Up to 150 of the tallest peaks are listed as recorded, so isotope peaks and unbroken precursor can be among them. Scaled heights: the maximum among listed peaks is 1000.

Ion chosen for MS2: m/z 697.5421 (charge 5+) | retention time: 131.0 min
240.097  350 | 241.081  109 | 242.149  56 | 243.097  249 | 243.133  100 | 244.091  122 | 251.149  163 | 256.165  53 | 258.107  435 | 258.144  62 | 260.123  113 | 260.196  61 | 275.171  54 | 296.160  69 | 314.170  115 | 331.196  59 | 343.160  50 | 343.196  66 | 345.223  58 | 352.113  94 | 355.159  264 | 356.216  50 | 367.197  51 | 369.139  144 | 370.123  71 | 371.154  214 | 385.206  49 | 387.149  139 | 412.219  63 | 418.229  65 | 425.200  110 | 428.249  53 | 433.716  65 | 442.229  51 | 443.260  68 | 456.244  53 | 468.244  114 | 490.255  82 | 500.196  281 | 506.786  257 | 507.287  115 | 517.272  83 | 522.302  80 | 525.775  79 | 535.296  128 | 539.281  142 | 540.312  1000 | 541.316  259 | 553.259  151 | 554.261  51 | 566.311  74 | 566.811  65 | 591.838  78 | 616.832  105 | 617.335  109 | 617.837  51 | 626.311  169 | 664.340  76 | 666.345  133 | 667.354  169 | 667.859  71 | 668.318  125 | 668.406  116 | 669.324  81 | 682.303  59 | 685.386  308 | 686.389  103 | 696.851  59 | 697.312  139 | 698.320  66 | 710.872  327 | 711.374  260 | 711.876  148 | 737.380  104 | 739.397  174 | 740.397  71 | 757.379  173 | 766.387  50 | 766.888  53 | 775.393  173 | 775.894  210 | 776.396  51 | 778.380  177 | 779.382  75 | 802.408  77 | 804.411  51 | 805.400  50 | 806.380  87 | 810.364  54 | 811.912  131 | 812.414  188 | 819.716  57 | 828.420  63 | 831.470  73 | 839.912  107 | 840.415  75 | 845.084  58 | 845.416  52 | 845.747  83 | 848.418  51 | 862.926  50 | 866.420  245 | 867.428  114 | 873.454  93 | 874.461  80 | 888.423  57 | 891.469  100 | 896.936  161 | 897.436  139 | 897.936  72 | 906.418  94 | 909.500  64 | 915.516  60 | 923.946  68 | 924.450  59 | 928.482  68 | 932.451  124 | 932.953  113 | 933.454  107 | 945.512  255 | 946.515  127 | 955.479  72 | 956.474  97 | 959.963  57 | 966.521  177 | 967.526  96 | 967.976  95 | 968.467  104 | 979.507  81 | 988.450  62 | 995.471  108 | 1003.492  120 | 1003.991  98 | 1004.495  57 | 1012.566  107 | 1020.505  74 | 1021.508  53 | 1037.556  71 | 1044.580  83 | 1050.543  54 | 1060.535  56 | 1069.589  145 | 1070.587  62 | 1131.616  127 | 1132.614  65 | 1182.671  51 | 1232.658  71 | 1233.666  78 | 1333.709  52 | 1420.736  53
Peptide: [+42.0106]-AEQEPTPEQLAEIAAANEESTTSVNYKPPAQK
Certainty: 0.99
PTMs: acetylation on the N-terminus | Precursor error: +1.5 ppm | Species: Sparus aurata | Measured neutral mass: 3482.674 Da | Order taken from the database: A1-E2, P5-I13, P29-A30, Q31-K32
Ion assignments:
- 540.31: y5+
- 710.87: y13++
- 500.20: b4+
- 355.16: int QEP
- 711.37: y13++ iso1
- 541.32: y5+ iso1
- 945.51: y8+
- 243.10: b2+
- 371.15: b3+
- 775.89: y14++ iso1
- 775.39: y14++
- 667.35: y12++
- 896.94: y16++
- 553.26: int PTPEQ
- 711.88: y13++ iso2
- 369.14: int EQE-H2O
- 539.28: int PEQLA
- 387.15: int EQE
- 897.44: y16++ iso1
- 666.35: int PTPEQL
- 946.52: y8+ iso1
- 1131.62: y10+
- 668.32: int PEQLAE
- 932.45: y17++
- 1003.49: y19++
- 668.41: y6+
- 314.17: int LAE
- 468.24: int PEQL
- 932.95: y17++ iso1
- 425.20: int EPTP
- 617.34: y11++ iso1
- 839.91: y15++
- 933.45: y17++ iso2
- 616.83: y11++
- 1003.99: y19++ iso1
- 967.98: y18++
- 1044.58: y9+
- 669.32: int PEQLAE iso1
- 1233.67: y11+ iso1
- 840.42: y15++ iso1
- 566.31: y10++
- 831.47: y7+
- 897.94: y16++ iso2
- 667.86: y12++ iso1
- 1232.66: y11+
- 296.16: int PTP
- 443.26: y4+
- 928.48: y8-NH3+
- 923.95: y17-NH3++
- 566.81: y10++ iso1
- 1132.61: y10+ iso1
- 258.14: y2-NH3+
- 924.45: y17-NH3++ iso1
- 1004.50: y19++ iso2
- 888.42: y16-NH3++
- 275.17: y2+
- 1420.74: y13+
- 256.17: int IAA
- 766.89: y14-NH3++
- 1333.71: y12+
- 554.26: int PTPEQ iso1
- 617.84: y11++ iso2
- 442.23: int EQLA
- 776.40: y14++ iso2
- 343.16: a3+
- 766.39: y14-H2O++
- 385.21: int AEIA

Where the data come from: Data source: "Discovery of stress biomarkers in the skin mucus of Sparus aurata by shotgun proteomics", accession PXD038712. Biological source: Sparus aurata. Conditions of this sample: material: skin mucus; treatment: hypoxia. Proteolysis: trypsin. The instrument in this experiment was Q Exactive.